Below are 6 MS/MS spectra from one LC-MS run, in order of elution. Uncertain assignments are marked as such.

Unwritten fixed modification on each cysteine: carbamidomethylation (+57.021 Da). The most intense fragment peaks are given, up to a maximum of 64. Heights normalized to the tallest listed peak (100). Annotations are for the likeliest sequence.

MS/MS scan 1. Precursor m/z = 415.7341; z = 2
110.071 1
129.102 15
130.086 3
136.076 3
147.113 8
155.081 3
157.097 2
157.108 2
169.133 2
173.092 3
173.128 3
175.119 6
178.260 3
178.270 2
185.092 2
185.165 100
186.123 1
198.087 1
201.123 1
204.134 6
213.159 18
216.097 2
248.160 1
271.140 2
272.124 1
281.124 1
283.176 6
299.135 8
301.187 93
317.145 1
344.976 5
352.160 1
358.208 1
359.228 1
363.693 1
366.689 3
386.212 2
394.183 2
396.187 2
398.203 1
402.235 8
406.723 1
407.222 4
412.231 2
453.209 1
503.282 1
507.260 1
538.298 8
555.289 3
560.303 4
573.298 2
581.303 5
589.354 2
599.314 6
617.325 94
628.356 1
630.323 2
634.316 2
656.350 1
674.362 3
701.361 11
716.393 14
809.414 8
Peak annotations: none made
Possible peptides: unassigned
Precursor neutral mass: 829.454 Da
A peptide near this m/z would explain some peaks: LVGGTTPGK/2 at m/z 415.24, with 147.113: y1 | 204.134: y2 | 213.159: b2 | 301.187: y3 | 402.235: y4 | 503.282: y5 | 560.303: y6 | 617.325: y7 | 716.393: y8

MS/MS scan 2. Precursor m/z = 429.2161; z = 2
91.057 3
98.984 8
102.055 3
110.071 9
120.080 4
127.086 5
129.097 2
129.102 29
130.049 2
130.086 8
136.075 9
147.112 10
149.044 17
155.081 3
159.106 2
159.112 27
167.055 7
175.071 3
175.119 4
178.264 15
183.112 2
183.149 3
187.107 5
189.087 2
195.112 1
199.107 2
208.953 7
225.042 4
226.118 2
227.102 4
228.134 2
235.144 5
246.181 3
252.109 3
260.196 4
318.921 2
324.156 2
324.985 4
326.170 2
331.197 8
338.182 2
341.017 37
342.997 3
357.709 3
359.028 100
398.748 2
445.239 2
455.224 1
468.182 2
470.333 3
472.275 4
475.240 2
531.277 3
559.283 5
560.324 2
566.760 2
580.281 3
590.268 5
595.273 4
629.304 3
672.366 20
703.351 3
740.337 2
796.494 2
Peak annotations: none made
Possible peptides: not identified
Precursor neutral mass: 856.418 Da

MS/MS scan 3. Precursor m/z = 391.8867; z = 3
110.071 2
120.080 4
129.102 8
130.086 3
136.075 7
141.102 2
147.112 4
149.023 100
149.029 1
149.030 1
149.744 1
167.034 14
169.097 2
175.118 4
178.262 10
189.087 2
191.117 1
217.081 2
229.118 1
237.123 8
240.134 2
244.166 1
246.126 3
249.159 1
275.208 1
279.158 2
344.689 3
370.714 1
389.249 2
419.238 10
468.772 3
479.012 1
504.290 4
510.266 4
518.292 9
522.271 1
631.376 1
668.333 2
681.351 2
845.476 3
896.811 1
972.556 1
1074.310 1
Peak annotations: 141.102: a2 | 169.097: b2 | 175.118: y1 | 240.134: b3 | 370.714: y7++ | 419.238: y8++
Possible peptides:
1. APAPPGPSPARR	possible, 60%
2. RASDILNEKK	unlikely, 5%
The fragments do not clearly separate these candidates.
Precursor neutral mass: 1172.638 Da

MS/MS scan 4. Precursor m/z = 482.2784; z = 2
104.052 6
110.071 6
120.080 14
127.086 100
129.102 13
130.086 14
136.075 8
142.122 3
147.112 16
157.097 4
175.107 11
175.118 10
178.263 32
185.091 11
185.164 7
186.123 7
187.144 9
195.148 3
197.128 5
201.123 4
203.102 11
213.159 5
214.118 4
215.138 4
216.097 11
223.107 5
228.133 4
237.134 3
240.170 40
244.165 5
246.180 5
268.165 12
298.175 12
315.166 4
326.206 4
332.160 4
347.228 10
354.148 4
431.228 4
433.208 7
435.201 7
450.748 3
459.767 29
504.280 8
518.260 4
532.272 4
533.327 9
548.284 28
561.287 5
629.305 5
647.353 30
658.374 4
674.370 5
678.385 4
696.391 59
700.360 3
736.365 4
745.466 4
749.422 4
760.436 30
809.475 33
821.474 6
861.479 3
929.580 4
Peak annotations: none made
Possible peptides: no reliable match
Precursor neutral mass: 962.542 Da

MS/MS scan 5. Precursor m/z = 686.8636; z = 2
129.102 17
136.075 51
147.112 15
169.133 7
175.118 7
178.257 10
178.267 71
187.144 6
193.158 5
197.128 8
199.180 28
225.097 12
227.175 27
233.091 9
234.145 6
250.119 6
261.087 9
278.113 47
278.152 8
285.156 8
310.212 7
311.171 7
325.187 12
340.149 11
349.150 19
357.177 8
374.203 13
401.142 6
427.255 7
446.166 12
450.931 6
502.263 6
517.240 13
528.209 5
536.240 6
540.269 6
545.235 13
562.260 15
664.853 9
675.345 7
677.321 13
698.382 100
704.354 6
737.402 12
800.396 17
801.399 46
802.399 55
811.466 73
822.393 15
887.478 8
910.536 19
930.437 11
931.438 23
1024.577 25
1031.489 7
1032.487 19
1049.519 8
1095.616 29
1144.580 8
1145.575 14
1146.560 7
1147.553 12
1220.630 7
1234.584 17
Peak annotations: none made
Possible peptides: no confident match
Precursor neutral mass: 1371.713 Da

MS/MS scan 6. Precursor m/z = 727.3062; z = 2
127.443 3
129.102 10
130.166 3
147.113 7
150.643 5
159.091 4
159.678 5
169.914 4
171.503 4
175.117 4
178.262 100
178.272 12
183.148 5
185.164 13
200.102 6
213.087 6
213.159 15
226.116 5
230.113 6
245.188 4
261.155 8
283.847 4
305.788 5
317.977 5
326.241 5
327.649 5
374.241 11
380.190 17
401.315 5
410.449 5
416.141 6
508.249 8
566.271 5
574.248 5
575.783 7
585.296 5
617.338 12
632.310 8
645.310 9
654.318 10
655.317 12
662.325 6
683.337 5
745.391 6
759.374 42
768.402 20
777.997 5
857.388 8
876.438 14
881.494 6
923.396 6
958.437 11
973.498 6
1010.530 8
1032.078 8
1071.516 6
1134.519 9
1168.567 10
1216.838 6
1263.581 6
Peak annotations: none made
Possible peptides: unknown
Precursor neutral mass: 1452.598 Da

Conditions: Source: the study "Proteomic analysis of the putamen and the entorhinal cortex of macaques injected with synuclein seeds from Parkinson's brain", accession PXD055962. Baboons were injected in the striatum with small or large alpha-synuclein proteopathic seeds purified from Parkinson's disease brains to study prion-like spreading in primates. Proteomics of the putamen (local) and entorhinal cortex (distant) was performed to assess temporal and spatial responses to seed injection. Sample conditions: organism: Papio (baboon). Proteins were subjected to digestion with trypsin. The peptide ions were fragmented by HCD; the mass spectrometer was Orbitrap Fusion Lumos.